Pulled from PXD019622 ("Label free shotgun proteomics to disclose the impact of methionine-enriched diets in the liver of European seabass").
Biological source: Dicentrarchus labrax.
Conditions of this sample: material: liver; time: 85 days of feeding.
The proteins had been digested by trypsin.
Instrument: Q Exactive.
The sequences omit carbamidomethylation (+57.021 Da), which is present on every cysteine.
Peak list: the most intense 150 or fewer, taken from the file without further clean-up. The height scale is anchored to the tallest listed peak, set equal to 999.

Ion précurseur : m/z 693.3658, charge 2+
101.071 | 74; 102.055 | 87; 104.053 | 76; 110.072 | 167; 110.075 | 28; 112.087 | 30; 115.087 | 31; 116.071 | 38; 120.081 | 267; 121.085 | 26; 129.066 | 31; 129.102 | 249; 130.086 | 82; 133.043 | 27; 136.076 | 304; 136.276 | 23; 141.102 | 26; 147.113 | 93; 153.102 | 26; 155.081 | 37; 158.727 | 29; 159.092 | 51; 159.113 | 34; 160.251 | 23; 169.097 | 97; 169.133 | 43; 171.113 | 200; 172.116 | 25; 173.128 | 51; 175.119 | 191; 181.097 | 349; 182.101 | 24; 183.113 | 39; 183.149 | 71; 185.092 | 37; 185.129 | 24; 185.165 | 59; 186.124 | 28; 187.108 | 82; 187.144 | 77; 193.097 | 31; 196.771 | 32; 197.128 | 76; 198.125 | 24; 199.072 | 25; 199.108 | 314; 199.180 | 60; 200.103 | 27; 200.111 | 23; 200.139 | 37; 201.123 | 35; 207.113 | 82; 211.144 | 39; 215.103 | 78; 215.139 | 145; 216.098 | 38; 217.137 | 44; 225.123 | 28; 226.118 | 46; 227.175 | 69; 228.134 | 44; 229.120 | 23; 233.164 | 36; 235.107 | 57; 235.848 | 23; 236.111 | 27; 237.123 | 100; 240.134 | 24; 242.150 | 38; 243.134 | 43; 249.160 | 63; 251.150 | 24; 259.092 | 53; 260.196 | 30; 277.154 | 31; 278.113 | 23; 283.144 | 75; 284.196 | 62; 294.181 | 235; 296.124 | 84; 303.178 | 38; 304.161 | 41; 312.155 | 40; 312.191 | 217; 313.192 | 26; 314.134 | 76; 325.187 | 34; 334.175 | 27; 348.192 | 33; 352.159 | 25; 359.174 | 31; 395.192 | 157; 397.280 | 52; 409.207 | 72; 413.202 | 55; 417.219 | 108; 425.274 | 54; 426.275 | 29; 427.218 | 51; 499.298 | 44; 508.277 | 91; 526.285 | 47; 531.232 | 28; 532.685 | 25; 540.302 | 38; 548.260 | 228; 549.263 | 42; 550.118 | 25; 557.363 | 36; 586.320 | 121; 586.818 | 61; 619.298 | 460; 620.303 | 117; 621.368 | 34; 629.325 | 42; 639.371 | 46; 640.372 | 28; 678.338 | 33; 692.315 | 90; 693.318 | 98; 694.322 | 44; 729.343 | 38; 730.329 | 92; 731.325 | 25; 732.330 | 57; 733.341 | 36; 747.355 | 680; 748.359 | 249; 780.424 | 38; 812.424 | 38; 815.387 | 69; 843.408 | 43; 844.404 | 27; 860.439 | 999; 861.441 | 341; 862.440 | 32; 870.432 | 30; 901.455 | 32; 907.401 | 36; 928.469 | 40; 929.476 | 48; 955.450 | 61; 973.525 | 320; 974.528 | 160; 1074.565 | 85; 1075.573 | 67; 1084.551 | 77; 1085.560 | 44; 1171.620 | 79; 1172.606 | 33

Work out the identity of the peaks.
175.119 = y_1+ | 303.178 = y_2+ | 417.219 = y_3+ | 548.260 = y_4+ | 619.298 = y_5+ | 747.355 = y_6+ | 860.439 = y_7+ | 973.525 = y_8+ | 1074.565 = y_9+ | 1171.620 = y_10+ | 586.320 = y_10++ | 215.103 = b_2+ | 312.155 = b_3+ | 413.202 = b_4+ | 526.285 = b_5+ | 639.371 = b_6+ | 531.232 = y_4-NH3+ | 730.329 = y_6-NH3+ | 843.408 = y_7-NH3+ | 395.192 = b_4-H2O+ | 508.277 = b_5-H2O+ | 187.108 = a_2+ | 171.113 = PT-CO internal | 181.097 = PT-H2O internal | 187.144 = TI-CO internal | 197.128 = TI-H2O internal | 199.108 = PT internal | 199.180 = IL-CO internal | 200.103 = QA internal | 215.139 = TI internal | 227.175 = IL internal | 242.150 = LQ internal | 294.181 = PTI-H2O internal | 296.124 = DPT-H2O internal | 312.191 = PTI internal | 314.134 = DPT internal | 425.274 = PTIL internal | 427.218 = DPTI internal | 101.071 = imm(Q) | 104.053 = imm(M) | 112.087 = imm(R-NH3) | 172.116 = PT-CO internal 13C | 182.101 = PT-H2O internal 13C | 200.111 = PT internal 13C | 313.192 = PTI internal 13C | 426.275 = PTIL internal 13C | 549.263 = y_4+ 13C | 586.818 = y_10++ 13C | 620.303 = y_5+ 13C | 640.372 = b_6+ 13C | 748.359 = y_6+ 13C | 844.404 = y_7-NH3+ 13C | 861.441 = y_7+ 13C | 862.440 = y_7+ 13C2 | 974.528 = y_8+ 13C | 1075.573 = y_9+ 13C

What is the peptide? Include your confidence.
VDPTILQAMNQR
Confidence in the match: firm

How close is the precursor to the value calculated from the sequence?
With a calculated m/z of 693.3639, the error comes to +2.7 ppm.

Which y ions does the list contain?
y1, y2, y3, y4, y5, y6, y7, y8, y9 and y10.

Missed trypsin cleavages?
No site was missed.